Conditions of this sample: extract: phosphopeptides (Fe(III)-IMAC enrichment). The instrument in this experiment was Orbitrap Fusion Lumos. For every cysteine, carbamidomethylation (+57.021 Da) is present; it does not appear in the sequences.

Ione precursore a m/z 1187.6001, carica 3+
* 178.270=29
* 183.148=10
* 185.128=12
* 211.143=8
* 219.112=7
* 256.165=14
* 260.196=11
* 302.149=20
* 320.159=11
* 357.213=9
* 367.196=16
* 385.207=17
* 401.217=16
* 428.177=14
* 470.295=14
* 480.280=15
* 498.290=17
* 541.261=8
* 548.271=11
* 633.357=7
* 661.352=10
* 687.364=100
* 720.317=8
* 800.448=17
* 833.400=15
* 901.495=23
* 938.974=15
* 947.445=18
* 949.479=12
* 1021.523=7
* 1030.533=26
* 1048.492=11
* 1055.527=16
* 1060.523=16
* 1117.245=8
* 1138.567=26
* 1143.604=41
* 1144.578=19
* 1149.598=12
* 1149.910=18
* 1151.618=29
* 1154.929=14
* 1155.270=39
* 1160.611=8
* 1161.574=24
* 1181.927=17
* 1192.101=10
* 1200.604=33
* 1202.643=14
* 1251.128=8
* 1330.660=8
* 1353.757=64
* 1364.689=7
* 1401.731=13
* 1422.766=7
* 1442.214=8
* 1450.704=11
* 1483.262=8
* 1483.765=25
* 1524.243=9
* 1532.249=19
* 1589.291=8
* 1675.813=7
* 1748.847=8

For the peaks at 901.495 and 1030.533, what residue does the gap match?
It works out to 129.038, which fits glutamate (E) (residue mass 129.043).

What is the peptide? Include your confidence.
IPSSIYGDNLTPANQIKNNS[+79.9663]PILETLPSNEIK (0.99)

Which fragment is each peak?
a2	183.148
b2	211.143
y2	260.196
a4	357.213
b4-H2O	367.196
b4	385.207
internal PSNE	428.177
a5	470.295
b5-H2O	480.280
b5	498.290
internal PSNEI	541.261
internal PSSIY	548.271
a6	633.357
b6	661.352
y6	687.364
y7	800.448
b8	833.400
y8	901.495
y16(2+)	938.974
b9	947.445
y9	1030.533
b20-H3PO4(2+)	1055.527
b10	1060.523
y31(3+)	1149.910
y21-H3PO4(2+)	1151.618
p-H3PO4(3+)	1154.929
p-H3PO4(3+) 13C	1155.270
b22-H3PO4(2+)	1160.611
b11	1161.574
p-NH3(3+)	1181.927
y21-NH3(2+)	1192.101
y21(2+)	1200.604
y22(2+)	1251.128
b24(2+)	1330.660
y12	1353.757
y24(2+)	1364.689
y26-H3PO4(2+)	1401.731
y13-H3PO4	1422.766
y26-NH3(2+)	1442.214
y26(2+)	1450.704
y27-H3PO4(2+)	1483.262
y27-H3PO4(2+) 13C	1483.765
y27(2+)	1532.249
y30(2+)	1675.813
y15	1748.847